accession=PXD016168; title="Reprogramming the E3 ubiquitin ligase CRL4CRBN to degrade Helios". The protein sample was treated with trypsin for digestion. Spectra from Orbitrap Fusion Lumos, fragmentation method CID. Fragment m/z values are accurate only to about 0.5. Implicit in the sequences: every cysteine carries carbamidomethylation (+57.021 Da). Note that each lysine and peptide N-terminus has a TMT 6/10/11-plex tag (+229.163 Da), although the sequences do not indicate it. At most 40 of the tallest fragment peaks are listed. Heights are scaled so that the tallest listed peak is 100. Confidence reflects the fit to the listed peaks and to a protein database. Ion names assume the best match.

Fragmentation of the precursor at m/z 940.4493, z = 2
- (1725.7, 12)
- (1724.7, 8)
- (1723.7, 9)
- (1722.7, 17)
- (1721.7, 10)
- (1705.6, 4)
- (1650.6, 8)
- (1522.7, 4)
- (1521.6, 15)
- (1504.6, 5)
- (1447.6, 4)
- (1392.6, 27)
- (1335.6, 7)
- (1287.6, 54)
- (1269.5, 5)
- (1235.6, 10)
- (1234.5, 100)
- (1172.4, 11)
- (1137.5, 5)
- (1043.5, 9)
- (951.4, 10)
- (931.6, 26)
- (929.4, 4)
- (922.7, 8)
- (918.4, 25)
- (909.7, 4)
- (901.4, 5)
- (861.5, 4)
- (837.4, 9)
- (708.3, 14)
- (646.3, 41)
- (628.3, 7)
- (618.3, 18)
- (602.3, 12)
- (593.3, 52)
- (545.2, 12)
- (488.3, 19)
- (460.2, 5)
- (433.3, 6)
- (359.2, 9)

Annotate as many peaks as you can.
- 359.2: b1
- 433.3: y2
- 460.2: a2
- 488.3: b2
- 545.2: b3
- 593.3: y3
- 618.3: a4
- 628.3: b4-18
- 646.3: b4
- 708.3: y4
- 837.4: y5
- 901.4: a6
- 929.4: b6
- 931.6: precursor-18^2
- 951.4: y6
- 1043.5: b7
- 1137.5: y7
- 1172.4: b8
- 1234.5: y8
- 1235.6: y8 iso1
- 1269.5: b9-18
- 1287.6: b9
- 1335.6: y9
- 1392.6: y10
- 1447.6: b10
- 1521.6: y11
- 1522.7: y11 iso1

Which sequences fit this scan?
EEGTPWNEDCGK [0.99]

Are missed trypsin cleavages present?
No.

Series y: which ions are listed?
y2, y3, y4, y5, y6, y7, y8, y9, y10 and y11.